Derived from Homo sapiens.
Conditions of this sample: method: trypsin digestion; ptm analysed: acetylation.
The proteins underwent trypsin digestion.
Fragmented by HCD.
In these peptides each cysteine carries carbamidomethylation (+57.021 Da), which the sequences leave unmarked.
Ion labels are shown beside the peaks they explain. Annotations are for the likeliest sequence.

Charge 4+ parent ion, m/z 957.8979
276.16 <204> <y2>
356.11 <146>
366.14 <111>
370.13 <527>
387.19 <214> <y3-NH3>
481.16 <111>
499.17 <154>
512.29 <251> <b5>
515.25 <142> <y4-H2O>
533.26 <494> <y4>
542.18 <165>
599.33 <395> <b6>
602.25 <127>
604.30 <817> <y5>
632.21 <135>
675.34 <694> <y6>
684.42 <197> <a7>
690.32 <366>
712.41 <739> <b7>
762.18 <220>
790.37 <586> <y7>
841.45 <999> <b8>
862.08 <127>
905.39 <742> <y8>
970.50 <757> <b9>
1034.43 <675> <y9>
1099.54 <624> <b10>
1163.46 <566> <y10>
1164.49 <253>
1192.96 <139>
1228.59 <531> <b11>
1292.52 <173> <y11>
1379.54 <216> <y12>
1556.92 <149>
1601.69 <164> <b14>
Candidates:
* RQGGLSLEEEEEEDANSESEGSSSEEEDDAAEQEK (prob. 99%)
PTMs: none
Chemical formula: C148H230N42O77
Theoretical neutral mass: 3827.5373 Da
Precursor error: +6.6 ppm
Backbone bonds with an ion: 18 of 34
From protein: Craniofacial development protein 1 (CFDP1, Q9UEE9)
Protein positions: 64-98
Organism: Homo sapiens
Observed mass: 3827.562 Da
Stretches of unproven order: R1-L5, E12-D14, A15-S23, E32-Q33, E34-K35